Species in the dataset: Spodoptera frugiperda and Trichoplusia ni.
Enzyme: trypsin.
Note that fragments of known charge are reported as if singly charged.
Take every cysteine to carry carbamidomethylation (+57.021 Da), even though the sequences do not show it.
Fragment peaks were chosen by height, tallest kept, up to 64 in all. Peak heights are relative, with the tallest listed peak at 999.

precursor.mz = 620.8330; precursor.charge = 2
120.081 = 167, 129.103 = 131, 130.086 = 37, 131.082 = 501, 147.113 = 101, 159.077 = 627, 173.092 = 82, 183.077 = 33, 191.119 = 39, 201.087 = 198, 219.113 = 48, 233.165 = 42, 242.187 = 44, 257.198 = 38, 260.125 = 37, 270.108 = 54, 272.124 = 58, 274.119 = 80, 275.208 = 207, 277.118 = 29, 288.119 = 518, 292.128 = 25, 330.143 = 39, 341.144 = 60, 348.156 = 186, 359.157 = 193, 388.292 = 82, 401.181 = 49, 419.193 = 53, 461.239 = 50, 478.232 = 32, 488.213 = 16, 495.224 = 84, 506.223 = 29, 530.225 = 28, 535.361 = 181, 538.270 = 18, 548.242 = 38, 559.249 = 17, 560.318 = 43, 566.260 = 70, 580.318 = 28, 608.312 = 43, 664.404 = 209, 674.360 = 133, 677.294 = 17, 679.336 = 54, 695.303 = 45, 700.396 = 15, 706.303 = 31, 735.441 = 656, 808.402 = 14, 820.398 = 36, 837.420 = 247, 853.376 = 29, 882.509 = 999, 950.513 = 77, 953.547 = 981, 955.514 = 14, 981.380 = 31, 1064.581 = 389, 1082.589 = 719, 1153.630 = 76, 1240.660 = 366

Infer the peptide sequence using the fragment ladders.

Precursor m/z 620.8330 at 2+ works out to 1239.651 Da neutral mass.

y ions in order from the C-terminus, measured from water plus a proton (19.018):
y1 147.113: +128.095 = K
y2 275.208: +128.095 = K
y3 388.292: +113.084 = L/I
y4 535.361: +147.069 = F
y5 664.404: +129.043 = E
y6 735.441: +71.037 = A
y7 882.509: +147.068 = F
y8 953.547: +71.038 = A
y9 1082.589: +129.042 = E
y10 1153.630: +71.041 = A
The last y ion falls 87.03 short of MH+, which corresponds to S

Take a proton (1.007) as the start and read the b series from the N-terminus:
b2 159.077: +158.070 = a gap (could be A + S, or G + T, in either order)
b3 288.119: +129.042 = E
b4 359.157: +71.038 = A
b5 506.223: +147.066 = F
b7 706.303: +200.080 = a gap (could be A + E, in either order)
b8 853.376: +147.073 = F
MH+ - H2O - last b ion: 369.27 = a stretch of undetermined residues

With a calculated mass of 1239.650 Da, SAEAFAEFIKK is the matched peptide. The ladders do not distinguish L from I.

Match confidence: 0.99
Marked peaks: 120.08 is imm. F, 129.10 is y(1)-H2O+, 130.09 is y(1)-NH3+, 131.08 is a(2)+, 147.11 is y(1)+, 159.08 is b(2)+, 173.09 is int(AE-CO), 183.08 is int(AE-H2O), 191.12 is int(AF-CO), 201.09 is int(AE), 219.11 is int(AF), 242.19 is int(IK), 257.20 is y(2)-H2O+, 260.13 is a(3)+, 270.11 is b(3)-H2O+, 272.12 is int(AEA), 275.21 is y(2)+, 277.12 is int(EF), 288.12 is b(3)+, 330.14 is int(EAF-H2O), 341.14 is b(4)-H2O+, 348.16 is int(EAF), 359.16 is b(4)+, 388.29 is y(3)+, 419.19 is int(AEAF), 461.24 is int(AEFI), 478.23 is a(5)+, 488.21 is b(5)-H2O+, 495.22 is int(FAEF), 506.22 is b(5)+, 535.36 is y(4)+, 559.25 is b(6)-H2O+, 664.40 is y(5)+, 706.30 is b(7)+, 735.44 is y(6)+, 853.38 is b(8)+, 882.51 is y(7)+, 953.55 is y(8)+, 1064.58 is y(9)-H2O+, 1082.59 is y(9)+, 1153.63 is y(10)+, 1240.66 is p+